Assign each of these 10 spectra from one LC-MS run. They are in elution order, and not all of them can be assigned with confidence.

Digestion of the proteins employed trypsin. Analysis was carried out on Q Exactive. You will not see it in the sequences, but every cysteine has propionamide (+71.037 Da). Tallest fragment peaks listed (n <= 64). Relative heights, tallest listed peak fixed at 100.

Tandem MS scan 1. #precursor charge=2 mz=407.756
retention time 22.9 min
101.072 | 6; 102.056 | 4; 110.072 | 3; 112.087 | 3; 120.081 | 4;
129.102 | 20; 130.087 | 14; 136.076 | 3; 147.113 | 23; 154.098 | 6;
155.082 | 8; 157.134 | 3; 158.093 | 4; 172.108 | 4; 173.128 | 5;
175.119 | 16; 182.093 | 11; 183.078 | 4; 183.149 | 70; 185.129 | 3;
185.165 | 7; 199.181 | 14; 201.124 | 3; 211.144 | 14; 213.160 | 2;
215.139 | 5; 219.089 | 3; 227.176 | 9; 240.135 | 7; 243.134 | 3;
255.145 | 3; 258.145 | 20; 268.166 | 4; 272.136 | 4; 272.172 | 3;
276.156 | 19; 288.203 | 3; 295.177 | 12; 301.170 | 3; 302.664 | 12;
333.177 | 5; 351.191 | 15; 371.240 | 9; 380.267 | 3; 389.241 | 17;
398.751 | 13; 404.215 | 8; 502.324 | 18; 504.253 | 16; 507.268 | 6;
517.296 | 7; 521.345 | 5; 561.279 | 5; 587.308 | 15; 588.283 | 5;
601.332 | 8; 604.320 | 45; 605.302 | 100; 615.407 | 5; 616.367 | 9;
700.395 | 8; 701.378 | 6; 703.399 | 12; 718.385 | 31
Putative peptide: QAILIEK (prob. 50%); QALLIEK (prob. 50%)
Peaks accounted for, assuming the first: [(101.07, "a1"), (102.06, "immonium E"), (129.10, "y1-H2O"), (130.09, "y1-NH3"), (147.11, "y1"), (172.11, "a2"), (182.09, "b2-H2O"), (183.08, "b2-NH3"), (258.15, "y2-H2O"), (276.16, "y2"), (295.18, "b3-H2O"), (389.24, "y3"), (398.75, "precursor-H2O(2+)"), (502.32, "y4"), (521.35, "b5-H2O"), (615.41, "y5")]

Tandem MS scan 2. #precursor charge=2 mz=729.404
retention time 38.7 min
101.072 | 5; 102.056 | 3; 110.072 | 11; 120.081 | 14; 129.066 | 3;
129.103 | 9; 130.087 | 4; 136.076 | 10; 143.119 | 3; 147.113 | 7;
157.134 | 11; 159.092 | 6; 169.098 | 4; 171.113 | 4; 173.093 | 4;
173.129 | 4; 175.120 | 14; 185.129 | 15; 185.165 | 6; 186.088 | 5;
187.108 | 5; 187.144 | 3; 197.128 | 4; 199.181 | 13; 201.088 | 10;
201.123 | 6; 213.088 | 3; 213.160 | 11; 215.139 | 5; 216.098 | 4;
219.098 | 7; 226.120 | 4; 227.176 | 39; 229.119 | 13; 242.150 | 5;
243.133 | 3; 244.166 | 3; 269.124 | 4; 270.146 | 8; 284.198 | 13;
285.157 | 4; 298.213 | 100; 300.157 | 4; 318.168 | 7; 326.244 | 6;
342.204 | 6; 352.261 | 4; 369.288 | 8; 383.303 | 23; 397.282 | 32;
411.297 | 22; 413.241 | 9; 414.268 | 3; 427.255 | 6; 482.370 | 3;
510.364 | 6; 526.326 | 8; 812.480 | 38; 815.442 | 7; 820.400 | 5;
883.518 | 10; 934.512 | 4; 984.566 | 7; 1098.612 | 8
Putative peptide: VSTANTAPGALLWR via the M+1 peak (prob. 90%)
Stretches of unproven order: V1-S2, T3-A4, P8-W13
Peaks accounted for: [(159.09, "immonium W"), (169.10, "b2-H2O"), (175.12, "y1"), (187.11, "b2"), (270.15, "b3-H2O"), (812.48, "y7"), (883.52, "y8"), (984.57, "y9"), (1098.61, "y10")]

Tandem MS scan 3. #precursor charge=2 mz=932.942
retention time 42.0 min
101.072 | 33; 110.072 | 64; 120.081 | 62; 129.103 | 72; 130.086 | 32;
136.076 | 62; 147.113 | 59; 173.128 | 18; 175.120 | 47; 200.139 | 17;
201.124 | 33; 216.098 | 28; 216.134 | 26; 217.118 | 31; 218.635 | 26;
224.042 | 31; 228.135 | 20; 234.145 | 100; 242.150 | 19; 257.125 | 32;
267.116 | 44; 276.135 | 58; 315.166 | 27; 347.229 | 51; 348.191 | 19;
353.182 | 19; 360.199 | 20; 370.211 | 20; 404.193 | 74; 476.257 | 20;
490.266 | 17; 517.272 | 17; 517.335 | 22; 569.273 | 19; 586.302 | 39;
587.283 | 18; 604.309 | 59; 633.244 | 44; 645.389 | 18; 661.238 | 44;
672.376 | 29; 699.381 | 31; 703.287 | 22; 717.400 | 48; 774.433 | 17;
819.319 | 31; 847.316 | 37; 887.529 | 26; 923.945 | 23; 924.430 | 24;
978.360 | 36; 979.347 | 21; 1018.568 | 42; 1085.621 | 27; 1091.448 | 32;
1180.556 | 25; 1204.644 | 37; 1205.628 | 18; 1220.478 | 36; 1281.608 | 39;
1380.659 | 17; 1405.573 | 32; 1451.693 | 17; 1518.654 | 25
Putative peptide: MYNDHWMLEQGLLSK (prob. 99%)
Stretches of unproven order: M1-H5
Peaks accounted for: [(101.07, "immonium Q"), (110.07, "immonium H"), (129.10, "y1-H2O"), (130.09, "y1-NH3"), (136.08, "immonium Y"), (147.11, "y1"), (173.13, "internal LS-CO"), (201.12, "internal LS"), (216.13, "y2-H2O"), (217.12, "y2-NH3"), (234.15, "y2"), (267.12, "a2"), (347.23, "y3"), (517.34, "y5"), (633.24, "a5"), (645.39, "y6"), (661.24, "b5"), (703.29, "b11(2+)"), (774.43, "y7"), (847.32, "b6"), (887.53, "y8"), (923.95, "precursor-H2O(2+)"), (924.43, "precursor-NH3(2+)"), (978.36, "b7"), (1018.57, "y9"), (1091.45, "b8"), (1204.64, "y10"), (1220.48, "b9"), (1405.57, "b11"), (1518.65, "b12")]

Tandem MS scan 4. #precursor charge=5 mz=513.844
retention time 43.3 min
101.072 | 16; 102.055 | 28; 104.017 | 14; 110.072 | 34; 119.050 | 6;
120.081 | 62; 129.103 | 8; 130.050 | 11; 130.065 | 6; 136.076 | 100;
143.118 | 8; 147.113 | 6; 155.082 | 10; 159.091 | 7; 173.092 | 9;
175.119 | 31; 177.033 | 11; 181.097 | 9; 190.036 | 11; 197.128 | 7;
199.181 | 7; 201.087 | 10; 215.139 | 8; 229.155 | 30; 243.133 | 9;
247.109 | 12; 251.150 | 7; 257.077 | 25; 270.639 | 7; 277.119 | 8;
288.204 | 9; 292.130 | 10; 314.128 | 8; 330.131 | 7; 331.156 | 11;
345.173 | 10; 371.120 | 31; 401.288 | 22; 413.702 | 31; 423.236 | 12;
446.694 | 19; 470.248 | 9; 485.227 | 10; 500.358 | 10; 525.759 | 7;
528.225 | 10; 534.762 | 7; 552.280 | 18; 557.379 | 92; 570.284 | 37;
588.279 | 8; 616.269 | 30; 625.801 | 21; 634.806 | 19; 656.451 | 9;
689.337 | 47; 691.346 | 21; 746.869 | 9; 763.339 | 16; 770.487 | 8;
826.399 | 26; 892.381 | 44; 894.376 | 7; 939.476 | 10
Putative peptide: CRPGMFEYQLEAEIHHEFTR via the M+1 peak (prob. 99%)
Stretches of unproven order: C1-R2, P3-G4, F18-T19
Peaks accounted for: [(101.07, "immonium Q"), (102.06, "immonium E"), (110.07, "immonium H"), (120.08, "immonium F"), (136.08, "immonium Y"), (155.08, "internal PG"), (173.09, "internal EA-CO"), (175.12, "y1"), (201.09, "internal EA"), (215.14, "internal LE-CO"), (243.13, "internal LE"), (251.15, "internal IH"), (277.12, "internal FE"), (292.13, "internal YQ"), (314.13, "b2-NH3"), (330.13, "internal EAE"), (331.16, "b2"), (345.17, "y5(2+)"), (413.70, "y6(2+)"), (423.24, "y3"), (446.69, "b7(2+)"), (470.25, "y7(2+)"), (485.23, "b4"), (525.76, "y8-H2O(2+)"), (528.23, "b8(2+)"), (534.76, "y8(2+)"), (552.28, "y4"), (570.28, "y9(2+)"), (588.28, "a5"), (616.27, "b5"), (625.80, "y10-H2O(2+)"), (634.81, "y10(2+)"), (689.34, "y5"), (691.35, "y11(2+)"), (746.87, "y12-NH3(2+)"), (763.34, "b6"), (826.40, "y6"), (892.38, "b7"), (939.48, "y7")]

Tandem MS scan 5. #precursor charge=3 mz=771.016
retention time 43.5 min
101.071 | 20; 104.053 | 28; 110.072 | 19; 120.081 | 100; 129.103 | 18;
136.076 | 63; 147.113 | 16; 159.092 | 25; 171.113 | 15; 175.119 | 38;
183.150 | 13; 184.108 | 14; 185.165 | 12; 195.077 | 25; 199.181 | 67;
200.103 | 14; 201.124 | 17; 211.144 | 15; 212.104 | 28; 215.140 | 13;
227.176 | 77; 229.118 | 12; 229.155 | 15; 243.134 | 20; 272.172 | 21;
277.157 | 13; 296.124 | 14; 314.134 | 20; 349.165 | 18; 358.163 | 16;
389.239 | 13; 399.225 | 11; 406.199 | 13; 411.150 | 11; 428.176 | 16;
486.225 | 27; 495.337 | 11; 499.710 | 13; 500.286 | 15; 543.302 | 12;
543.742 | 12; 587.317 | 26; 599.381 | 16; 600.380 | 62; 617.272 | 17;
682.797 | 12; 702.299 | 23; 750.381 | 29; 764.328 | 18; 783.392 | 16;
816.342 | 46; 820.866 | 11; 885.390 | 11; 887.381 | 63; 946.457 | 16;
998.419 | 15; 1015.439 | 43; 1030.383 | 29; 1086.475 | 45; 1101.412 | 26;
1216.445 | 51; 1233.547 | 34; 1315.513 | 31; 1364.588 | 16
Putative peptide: NPTDIELYMFAQANSEHCR via the M+1 peak (prob. 99%)
Stretches of unproven order: N1-P2, T3-D4, S15-E16
Peaks accounted for: [(101.07, "immonium Q"), (104.05, "immonium M"), (110.07, "immonium H"), (120.08, "immonium F"), (136.08, "immonium Y"), (175.12, "y1"), (184.11, "a2"), (195.08, "b2-NH3"), (200.10, "internal AQ"), (201.12, "internal DI-CO"), (212.10, "b2"), (215.14, "internal IE-CO"), (229.12, "internal DI"), (243.13, "internal IE"), (277.16, "internal LY"), (296.12, "b3-NH3"), (314.13, "internal PTD"), (349.17, "y2"), (358.16, "internal DIE"), (406.20, "internal ELY"), (411.15, "b4-NH3"), (428.18, "b4"), (486.23, "y3"), (499.71, "y8-NH3(2+)"), (543.74, "y9(2+)"), (617.27, "y10(2+)"), (682.80, "y11(2+)"), (702.30, "y5"), (764.33, "y12(2+)"), (783.39, "b7"), (816.34, "y6"), (820.87, "y13(2+)"), (885.39, "y14(2+)"), (887.38, "y7"), (946.46, "b8"), (998.42, "y8-NH3"), (1015.44, "y8"), (1086.48, "y9"), (1233.55, "y10"), (1364.59, "y11")]

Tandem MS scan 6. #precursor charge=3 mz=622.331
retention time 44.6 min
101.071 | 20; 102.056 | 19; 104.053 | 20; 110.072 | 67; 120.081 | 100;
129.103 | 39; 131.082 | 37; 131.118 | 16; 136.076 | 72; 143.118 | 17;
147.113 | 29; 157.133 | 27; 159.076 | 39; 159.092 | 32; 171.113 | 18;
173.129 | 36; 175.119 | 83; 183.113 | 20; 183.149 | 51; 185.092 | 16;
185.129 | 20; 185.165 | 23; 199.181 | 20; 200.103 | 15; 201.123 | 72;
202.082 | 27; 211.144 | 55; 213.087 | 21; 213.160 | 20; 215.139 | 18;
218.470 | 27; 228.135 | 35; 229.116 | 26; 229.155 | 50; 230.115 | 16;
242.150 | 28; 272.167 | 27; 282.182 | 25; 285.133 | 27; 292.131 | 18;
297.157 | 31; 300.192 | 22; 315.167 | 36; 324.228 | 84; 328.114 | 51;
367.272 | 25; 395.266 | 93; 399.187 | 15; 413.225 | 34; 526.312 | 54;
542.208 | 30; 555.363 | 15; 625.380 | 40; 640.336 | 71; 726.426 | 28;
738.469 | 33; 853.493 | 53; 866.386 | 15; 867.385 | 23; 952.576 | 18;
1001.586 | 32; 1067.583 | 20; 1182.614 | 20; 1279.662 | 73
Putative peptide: SAINSLPDDVDLVITHR (prob. 99%)
Peptide ends: one end was not made by the enzyme; Stretches of unproven order: S1-A2, I3-L6, D9-V10, T15-H16
Peaks accounted for: [(110.07, "immonium H"), (131.08, "a2"), (159.08, "b2"), (175.12, "y1"), (297.16, "internal INS-H2O"), (315.17, "internal INS"), (328.11, "internal PDD"), (413.23, "y3"), (526.31, "y4"), (542.21, "internal PDDVD"), (625.38, "y5"), (640.34, "y11(2+)"), (738.47, "y6"), (853.49, "y7"), (1067.58, "y9"), (1182.61, "y10"), (1279.66, "y11")]

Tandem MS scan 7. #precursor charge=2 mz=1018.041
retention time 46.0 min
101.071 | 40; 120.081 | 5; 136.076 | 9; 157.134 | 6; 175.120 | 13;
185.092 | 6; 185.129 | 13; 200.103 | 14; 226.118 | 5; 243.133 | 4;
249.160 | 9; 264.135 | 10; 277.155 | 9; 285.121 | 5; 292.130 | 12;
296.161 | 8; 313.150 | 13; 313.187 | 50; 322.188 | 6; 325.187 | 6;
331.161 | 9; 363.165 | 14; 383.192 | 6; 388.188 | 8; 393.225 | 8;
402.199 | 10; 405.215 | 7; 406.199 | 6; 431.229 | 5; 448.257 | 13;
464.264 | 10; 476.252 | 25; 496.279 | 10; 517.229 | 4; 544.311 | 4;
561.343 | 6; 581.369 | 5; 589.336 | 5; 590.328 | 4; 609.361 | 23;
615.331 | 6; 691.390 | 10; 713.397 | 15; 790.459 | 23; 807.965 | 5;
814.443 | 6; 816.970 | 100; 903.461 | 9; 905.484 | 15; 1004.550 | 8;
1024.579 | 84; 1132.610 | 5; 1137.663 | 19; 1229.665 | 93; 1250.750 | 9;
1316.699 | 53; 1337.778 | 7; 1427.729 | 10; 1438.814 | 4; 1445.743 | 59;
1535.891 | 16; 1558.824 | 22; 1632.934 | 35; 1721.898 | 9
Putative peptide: LAQYIESPQVDVNIAAFR via the M+1 peak (prob. 99%)
Stretches of unproven order: L1-A2, N13-I14
Peaks accounted for: [(101.07, "immonium Q"), (120.08, "immonium F"), (136.08, "immonium Y"), (157.13, "a2"), (175.12, "y1"), (185.09, "internal SP"), (185.13, "b2"), (200.10, "internal AQ"), (226.12, "internal PQ"), (243.13, "internal IE"), (249.16, "internal YI-CO"), (264.14, "internal QY-CO"), (277.16, "internal YI"), (292.13, "internal QY"), (296.16, "b3-NH3"), (313.15, "internal SPQ"), (313.19, "b3"), (322.19, "y2"), (325.19, "internal PQV"), (363.17, "internal AQY"), (388.19, "internal YIE-H2O"), (393.23, "y3"), (405.22, "internal QYI"), (406.20, "internal YIE"), (448.26, "a4"), (464.26, "y4"), (476.25, "b4"), (561.34, "a5"), (589.34, "b5"), (615.33, "y11(2+)"), (691.39, "y6"), (790.46, "y7"), (905.48, "y8"), (1004.55, "y9"), (1132.61, "y10"), (1229.67, "y11"), (1316.70, "y12"), (1427.73, "y13-H2O"), (1445.74, "y13"), (1558.82, "y14"), (1721.90, "y15")]

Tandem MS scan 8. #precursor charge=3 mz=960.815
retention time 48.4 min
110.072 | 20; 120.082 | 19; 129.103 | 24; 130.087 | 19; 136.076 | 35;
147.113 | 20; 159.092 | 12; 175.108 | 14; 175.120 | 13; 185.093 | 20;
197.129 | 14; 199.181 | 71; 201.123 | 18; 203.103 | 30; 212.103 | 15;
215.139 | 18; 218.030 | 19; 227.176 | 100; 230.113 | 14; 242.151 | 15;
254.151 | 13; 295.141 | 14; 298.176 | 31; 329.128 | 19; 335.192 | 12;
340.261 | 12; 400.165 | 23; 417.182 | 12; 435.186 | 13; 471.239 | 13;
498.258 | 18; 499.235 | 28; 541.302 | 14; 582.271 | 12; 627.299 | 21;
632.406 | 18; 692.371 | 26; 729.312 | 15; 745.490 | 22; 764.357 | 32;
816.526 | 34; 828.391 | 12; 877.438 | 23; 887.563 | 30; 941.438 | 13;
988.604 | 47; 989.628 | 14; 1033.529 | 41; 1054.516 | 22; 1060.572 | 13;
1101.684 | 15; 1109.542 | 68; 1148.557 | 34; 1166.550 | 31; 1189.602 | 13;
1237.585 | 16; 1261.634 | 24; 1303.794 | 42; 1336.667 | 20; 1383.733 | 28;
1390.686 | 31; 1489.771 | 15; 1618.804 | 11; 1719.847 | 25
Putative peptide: ILLSSM(+15.99)PGCAVTEVEIDGVLHEYSTK via the M+2 peak (prob. 99%)
Stretches of unproven order: S4-M6, P7-V11, G18-V19, S24-T25
Peaks accounted for: [(110.07, "immonium H"), (129.10, "y1-H2O"), (130.09, "y1-NH3"), (136.08, "immonium Y"), (147.11, "y1"), (159.09, "y3-H2O(2+)"), (199.18, "a2"), (201.12, "internal LS"), (227.18, "b2"), (329.13, "internal PGC"), (335.19, "y3"), (340.26, "b3"), (400.17, "internal PGCA"), (498.26, "y4"), (499.24, "internal PGCAV"), (627.30, "y5"), (764.36, "y6"), (877.44, "y7"), (1033.53, "y9"), (1109.54, "y20(2+)"), (1148.56, "y10"), (1261.63, "y11"), (1390.69, "y12"), (1489.77, "y13"), (1618.80, "y14"), (1719.85, "y15")]

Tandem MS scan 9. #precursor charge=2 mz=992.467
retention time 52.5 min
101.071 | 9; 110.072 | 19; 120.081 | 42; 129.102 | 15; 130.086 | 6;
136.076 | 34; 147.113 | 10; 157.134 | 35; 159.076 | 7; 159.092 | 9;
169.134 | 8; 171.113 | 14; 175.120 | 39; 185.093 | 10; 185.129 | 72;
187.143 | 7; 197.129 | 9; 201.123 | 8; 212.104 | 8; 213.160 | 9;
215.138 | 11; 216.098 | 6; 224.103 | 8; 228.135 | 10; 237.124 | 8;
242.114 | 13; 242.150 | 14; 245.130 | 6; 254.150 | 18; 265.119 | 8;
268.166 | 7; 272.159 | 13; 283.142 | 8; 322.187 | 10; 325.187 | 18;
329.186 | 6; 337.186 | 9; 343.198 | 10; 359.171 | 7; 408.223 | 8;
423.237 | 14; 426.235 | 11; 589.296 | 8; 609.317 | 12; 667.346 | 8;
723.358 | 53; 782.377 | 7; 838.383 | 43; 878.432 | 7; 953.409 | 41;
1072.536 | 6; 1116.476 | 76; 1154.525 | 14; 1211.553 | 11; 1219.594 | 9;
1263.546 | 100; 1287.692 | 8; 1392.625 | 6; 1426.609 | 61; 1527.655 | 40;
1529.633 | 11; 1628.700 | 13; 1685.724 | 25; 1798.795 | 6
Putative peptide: IALGTTYFYDDNWTFR via the M+1 peak (prob. 99%)
Stretches of unproven order: I1-A2
Peaks accounted for: [(120.08, "immonium F"), (136.08, "immonium Y"), (157.13, "a2"), (159.08, "internal GT"), (159.09, "immonium W"), (171.11, "internal LG"), (175.12, "y1"), (185.13, "b2"), (237.12, "internal TY-CO"), (242.15, "internal ALG"), (254.15, "internal LGT-H2O"), (265.12, "internal TY"), (272.16, "internal LGT"), (322.19, "y2"), (343.20, "internal ALGT"), (423.24, "y3"), (609.32, "y4"), (723.36, "y5"), (838.38, "y6"), (953.41, "y7"), (1116.48, "y8"), (1263.55, "y9"), (1426.61, "y10"), (1527.66, "y11"), (1628.70, "y12"), (1685.72, "y13"), (1798.80, "y14")]

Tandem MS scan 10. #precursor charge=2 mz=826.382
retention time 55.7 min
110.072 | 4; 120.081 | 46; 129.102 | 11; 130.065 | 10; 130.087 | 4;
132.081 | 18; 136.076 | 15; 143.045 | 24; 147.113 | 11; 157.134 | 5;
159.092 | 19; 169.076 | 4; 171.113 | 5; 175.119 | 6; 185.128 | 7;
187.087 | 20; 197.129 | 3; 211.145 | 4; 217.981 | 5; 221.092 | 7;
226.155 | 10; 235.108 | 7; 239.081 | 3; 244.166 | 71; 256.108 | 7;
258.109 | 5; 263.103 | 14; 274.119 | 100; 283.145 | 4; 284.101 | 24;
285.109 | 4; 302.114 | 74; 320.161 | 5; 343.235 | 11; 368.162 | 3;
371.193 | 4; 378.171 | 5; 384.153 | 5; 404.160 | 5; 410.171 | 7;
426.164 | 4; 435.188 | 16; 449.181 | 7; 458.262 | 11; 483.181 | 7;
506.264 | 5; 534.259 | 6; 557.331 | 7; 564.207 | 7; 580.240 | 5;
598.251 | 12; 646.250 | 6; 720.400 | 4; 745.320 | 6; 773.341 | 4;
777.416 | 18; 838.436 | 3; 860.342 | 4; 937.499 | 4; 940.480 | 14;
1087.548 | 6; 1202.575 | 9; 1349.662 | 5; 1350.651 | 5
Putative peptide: DWFDFYGYVDVPK via the M+1 peak (prob. 99%)
Stretches of unproven order: D1-W2
Peaks accounted for: [(120.08, "immonium F"), (129.10, "y1-H2O"), (130.09, "y1-NH3"), (136.08, "immonium Y"), (147.11, "y1"), (159.09, "immonium W"), (197.13, "internal VP"), (221.09, "internal YG"), (226.16, "y2-H2O"), (235.11, "internal FD-CO"), (244.17, "y2"), (263.10, "internal FD"), (274.12, "a2"), (284.10, "b2-H2O"), (302.11, "b2"), (320.16, "internal GYV"), (343.24, "y3"), (368.16, "internal FYG"), (384.15, "internal YGY"), (410.17, "internal FDF"), (426.16, "internal DFY"), (435.19, "internal GYVD"), (449.18, "b3"), (458.26, "y4"), (557.33, "y5"), (564.21, "b4"), (720.40, "y6"), (777.42, "y7"), (940.48, "y8"), (1087.55, "y9"), (1202.58, "y10")]